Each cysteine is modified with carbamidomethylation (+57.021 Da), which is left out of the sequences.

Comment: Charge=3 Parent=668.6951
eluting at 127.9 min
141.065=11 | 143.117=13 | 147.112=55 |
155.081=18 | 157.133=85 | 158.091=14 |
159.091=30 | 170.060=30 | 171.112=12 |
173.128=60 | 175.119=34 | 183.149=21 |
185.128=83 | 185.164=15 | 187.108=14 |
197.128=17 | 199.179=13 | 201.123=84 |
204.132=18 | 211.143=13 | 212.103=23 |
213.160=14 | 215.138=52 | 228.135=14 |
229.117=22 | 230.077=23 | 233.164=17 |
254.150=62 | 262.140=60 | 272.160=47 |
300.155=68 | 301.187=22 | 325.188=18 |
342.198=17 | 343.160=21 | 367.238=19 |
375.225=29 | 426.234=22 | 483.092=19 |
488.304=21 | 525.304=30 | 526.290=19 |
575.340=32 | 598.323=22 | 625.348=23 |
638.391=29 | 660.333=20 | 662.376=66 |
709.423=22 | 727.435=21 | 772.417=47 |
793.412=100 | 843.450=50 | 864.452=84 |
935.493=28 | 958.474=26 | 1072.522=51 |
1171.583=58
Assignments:
147.112  y1
262.140  y2
375.225  y3
488.304  y4
575.340  y5
662.376  y6
793.412  y7
864.452  y8
935.493  y9
727.435  b7
772.417  y15-17(2+)
212.103  b2-18
325.188  b3-18
426.234  b4-18
525.304  b5-18
526.290  b5-17
638.391  b6-18
709.423  b7-18
300.155  int. ALD
343.160  int. LDN
Possible peptides:
#1 QTITVLALDNAAMSSLLDK (99%)
Theoretical neutral mass: 2003.0609 Da
Error: +1.3 ppm
Matched intensity: 41%
Backbone bonds with an ion: 10 of 18
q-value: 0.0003

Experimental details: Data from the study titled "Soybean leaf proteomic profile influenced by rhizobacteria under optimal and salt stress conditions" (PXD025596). This one is from Glycine max. Sample conditions: material: leaf; setting: growth chamber, vermiculite; time: 28 days after planting. Digestion: trypsin. The mass spectrometer was Q Exactive HF.